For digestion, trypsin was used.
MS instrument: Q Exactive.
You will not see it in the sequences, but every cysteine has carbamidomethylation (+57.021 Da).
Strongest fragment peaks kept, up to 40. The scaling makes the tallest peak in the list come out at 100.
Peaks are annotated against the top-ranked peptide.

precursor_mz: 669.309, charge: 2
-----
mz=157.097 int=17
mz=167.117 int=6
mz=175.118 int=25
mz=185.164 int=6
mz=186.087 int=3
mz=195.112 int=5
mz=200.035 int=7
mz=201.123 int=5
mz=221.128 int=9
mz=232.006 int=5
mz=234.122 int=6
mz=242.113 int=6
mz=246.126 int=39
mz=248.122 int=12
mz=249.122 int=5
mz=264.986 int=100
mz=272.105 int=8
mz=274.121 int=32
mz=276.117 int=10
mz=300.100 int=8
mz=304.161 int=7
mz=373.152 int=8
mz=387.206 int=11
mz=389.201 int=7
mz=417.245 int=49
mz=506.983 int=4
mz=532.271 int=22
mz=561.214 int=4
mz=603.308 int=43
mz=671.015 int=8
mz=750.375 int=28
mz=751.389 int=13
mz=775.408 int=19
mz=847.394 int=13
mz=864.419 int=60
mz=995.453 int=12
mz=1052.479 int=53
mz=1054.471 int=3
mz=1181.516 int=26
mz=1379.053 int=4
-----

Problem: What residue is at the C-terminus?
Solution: Residue: arginine (R).

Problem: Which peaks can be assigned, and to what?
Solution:
y1 +R: 175.118
y2 +E: 304.161
y3 +I: 417.245
y4 +D: 532.271
y5 +A: 603.308
y6 +F: 750.375
y7 +N: 864.419
y8 +M: 995.453
y9 +G: 1052.479
y10 +E: 1181.516
b2 +GV: 157.097
y7-NH3: 847.394

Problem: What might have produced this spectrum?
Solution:
1. GVEGMNFADIER [0.99]

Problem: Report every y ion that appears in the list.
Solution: y1, y2, y3, y4, y5, y6, y7, y8, y9 and y10.